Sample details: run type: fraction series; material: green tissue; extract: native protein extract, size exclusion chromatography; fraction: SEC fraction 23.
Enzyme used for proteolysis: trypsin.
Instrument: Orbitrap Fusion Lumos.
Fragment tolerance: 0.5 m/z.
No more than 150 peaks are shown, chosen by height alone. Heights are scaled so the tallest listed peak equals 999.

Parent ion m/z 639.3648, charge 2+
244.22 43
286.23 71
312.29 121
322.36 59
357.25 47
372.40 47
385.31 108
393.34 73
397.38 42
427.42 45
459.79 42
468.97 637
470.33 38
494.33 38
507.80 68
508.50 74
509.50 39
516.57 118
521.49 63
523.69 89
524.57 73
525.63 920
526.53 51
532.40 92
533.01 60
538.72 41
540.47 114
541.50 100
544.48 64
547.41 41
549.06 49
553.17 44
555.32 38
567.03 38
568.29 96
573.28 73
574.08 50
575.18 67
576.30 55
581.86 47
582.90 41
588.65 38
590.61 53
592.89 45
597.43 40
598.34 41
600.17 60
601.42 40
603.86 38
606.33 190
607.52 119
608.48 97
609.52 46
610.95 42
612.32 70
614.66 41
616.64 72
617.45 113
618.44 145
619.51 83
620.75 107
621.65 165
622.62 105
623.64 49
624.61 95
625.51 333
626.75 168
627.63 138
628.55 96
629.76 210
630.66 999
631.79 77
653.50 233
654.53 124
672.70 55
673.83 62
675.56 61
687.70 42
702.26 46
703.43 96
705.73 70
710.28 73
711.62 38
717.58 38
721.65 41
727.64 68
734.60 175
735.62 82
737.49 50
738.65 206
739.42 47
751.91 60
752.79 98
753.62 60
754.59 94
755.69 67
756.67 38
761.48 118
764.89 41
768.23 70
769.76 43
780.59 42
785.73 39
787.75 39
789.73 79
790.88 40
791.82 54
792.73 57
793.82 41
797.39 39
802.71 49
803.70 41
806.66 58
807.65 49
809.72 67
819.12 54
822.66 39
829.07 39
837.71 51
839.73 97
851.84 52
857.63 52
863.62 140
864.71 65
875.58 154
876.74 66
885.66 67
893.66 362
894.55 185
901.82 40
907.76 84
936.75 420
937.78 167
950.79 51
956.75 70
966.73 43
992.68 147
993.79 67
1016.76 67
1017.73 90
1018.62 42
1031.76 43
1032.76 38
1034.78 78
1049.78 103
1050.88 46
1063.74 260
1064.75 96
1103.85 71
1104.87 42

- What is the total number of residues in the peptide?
  Number of residues: 11.

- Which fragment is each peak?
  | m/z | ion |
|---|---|
| 630.66 | parent-H2O++ |
| 525.63 | y9++ |
| 468.97 | y8++ |
| 936.75 | y8 |
| 625.51 | b6 |
| 653.50 | y5 |
| 738.65 | b7 |
| 734.60 | y6-H2O |
| 937.78 | y8 iso1 |
| 654.53 | y5 iso1 |
| 312.29 | y2 |
| 540.47 | y4 |
| 1049.78 | y9 |
| 839.73 | y7 |
| 735.62 | y6-H2O iso1 |
| 1050.88 | y9 iso1 |
| 427.42 | y3 |
| 1031.76 | y9-H2O |
| 966.73 | b9 |

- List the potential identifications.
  {"LDLPSVIIDHR": 0.99}

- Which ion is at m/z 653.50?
  The peak at m/z 653.50 comes from y5, that is, the last 5 residues (IIDHR), charge 1+.

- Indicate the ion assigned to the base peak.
  The annotation at m/z 630.66 is parent-H2O++, which stands for the whole peptide after loss of water.

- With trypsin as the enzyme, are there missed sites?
  The peptide contains none.